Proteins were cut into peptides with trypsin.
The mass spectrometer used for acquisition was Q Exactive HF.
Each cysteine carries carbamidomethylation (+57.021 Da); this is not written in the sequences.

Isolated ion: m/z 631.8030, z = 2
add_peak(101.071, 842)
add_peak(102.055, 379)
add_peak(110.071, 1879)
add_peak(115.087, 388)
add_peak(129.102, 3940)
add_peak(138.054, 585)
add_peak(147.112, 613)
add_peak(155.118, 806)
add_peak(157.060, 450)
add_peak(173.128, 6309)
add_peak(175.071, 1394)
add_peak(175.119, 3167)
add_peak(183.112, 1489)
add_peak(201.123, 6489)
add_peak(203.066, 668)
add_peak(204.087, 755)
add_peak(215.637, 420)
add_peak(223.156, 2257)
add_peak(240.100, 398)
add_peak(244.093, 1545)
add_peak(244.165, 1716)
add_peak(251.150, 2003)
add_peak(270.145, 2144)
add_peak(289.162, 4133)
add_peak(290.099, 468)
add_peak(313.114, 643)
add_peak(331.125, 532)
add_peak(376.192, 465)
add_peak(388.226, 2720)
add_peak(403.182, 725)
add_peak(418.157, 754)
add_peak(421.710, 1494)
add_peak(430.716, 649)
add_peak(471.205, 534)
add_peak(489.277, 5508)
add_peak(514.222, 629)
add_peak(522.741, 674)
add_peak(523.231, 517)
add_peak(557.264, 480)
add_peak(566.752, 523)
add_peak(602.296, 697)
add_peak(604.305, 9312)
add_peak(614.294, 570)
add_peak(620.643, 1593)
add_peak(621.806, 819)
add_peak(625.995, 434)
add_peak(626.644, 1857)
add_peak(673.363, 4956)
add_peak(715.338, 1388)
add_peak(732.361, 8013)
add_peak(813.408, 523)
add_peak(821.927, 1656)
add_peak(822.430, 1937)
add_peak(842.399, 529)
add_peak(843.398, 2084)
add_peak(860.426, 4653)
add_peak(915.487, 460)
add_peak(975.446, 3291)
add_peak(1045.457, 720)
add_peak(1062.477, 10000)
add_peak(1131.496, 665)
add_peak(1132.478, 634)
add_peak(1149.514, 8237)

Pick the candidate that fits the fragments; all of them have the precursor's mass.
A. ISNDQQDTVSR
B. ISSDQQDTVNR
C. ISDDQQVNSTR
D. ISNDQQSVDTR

Best fit: B
Number of matched b and y ions: 4 for A, 13 for B, 4 for C and 4 for D.

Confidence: very strong, 99%
Fragment annotation: 101.07 = imm Q | 157.06 = internal SS-H2O | 173.13 = a_2 | 175.07 = internal SS | 175.12 = y_1 | 183.11 = b_2-H2O | 201.12 = b_2 | 203.07 = internal SD | 244.09 = internal DQ | 270.15 = b_3-H2O | 289.16 = y_2 | 290.10 = internal SSD | 313.11 = internal SDQ-H2O | 331.13 = internal SDQ | 388.23 = y_3 | 403.18 = b_4 | 418.16 = internal SSDQ | 421.71 = y_7-H2O^2+ | 430.72 = y_7^2+ | 489.28 = y_4 | 522.74 = y_9-H2O^2+ | 523.23 = y_9-NH3^2+ | 566.75 = y_10-NH3^2+ | 604.31 = y_5 | 715.34 = y_6-NH3 | 732.36 = y_6 | 843.40 = y_7-NH3 | 860.43 = y_7 | 975.45 = y_8 | 1045.46 = y_9-NH3 | 1062.48 = y_9 | 1131.50 = y_10-H2O | 1132.48 = y_10-NH3 | 1149.51 = y_10